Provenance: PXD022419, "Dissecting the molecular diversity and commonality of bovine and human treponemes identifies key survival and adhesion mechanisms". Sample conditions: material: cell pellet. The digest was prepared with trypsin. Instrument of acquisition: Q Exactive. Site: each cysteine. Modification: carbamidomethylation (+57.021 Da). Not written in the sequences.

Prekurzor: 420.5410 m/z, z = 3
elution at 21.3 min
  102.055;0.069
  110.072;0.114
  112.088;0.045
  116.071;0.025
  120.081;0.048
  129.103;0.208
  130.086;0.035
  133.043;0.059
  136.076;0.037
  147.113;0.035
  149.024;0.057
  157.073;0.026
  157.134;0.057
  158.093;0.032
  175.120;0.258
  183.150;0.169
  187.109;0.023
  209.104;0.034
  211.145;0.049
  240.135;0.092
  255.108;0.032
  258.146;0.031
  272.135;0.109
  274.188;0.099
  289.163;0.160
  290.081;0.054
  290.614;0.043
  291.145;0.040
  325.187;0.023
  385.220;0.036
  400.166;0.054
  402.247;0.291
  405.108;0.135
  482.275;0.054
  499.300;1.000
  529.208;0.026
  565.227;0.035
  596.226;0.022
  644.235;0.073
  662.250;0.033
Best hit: EKCEDVPINR, probability 99%
Modifications: only the fixed ones; Theoretical neutral mass: 1258.5976 Da; Share of listed intensity explained: 75%; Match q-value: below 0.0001; Protein match: DNA topoisomerase 1 (topA, A0AA87NPK7); Residues: 109-118; Precursor neutral mass: 1258.601 Da; Order taken from the database: E1-K2, C3-D5
Peak assignments: y4 = 499.30, y3 = 402.25, y1 = 175.12, int. PI-28 = 183.15, y2 = 289.16, int. CED = 405.11, y2-17 = 272.14, b2-18 = 240.14, b5-18 = 644.24, a1 = 102.06, imm. C(cam) = 133.04, b3-18 = 400.17, int. CE = 290.08, y4-17 = 482.28, int. PI = 211.15, imm. R-17 = 112.09, y3-17 = 385.22, b5 = 662.25, y1-17 = 158.09, b2 = 258.15, b4-18 = 529.21, int. PIN = 325.19